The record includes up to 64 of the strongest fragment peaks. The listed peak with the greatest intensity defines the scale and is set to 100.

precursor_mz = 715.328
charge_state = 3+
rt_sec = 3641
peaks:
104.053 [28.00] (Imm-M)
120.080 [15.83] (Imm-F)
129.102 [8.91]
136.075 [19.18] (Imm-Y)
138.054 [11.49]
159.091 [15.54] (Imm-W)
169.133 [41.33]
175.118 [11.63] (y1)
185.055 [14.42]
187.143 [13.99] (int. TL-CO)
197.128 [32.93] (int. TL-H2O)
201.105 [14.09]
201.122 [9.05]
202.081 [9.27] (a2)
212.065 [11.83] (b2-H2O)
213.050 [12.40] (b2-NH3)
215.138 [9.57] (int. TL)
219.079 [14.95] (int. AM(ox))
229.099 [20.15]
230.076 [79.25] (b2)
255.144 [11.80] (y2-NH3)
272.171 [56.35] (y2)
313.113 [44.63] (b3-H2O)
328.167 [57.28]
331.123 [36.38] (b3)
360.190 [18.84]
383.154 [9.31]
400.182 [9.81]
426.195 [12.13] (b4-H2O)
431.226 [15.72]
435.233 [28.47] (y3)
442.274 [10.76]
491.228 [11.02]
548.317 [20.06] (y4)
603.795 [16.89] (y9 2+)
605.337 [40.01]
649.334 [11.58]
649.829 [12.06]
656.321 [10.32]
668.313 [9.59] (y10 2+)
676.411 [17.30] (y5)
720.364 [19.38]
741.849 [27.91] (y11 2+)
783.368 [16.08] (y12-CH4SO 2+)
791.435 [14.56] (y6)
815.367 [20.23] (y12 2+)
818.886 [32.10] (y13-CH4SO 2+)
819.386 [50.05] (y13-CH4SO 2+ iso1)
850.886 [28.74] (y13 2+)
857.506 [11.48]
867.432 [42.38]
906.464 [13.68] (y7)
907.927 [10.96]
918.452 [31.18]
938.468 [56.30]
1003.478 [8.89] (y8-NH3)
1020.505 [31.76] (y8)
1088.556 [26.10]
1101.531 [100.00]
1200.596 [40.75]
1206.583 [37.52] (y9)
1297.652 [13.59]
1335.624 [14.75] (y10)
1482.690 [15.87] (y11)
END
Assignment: DNTLAM(ox)FEWNDDKLYPR [almost certain]
Mods: oxidation on M6
Formula: C95H138N24O31S
Monoisotopic mass: 2142.9681 Da
Intensity explained: 55%
Termini: one end was not made by the enzyme
Residues whose order the peaks leave open: D1-N2

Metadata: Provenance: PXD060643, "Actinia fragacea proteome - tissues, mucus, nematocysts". Species of origin: Actinia fragacea. Recorded for this sample: extract: SDT buffer protein extract, trypsin digest. The proteins had been digested by trypsin. Acquisition: HCD on Q Exactive HF.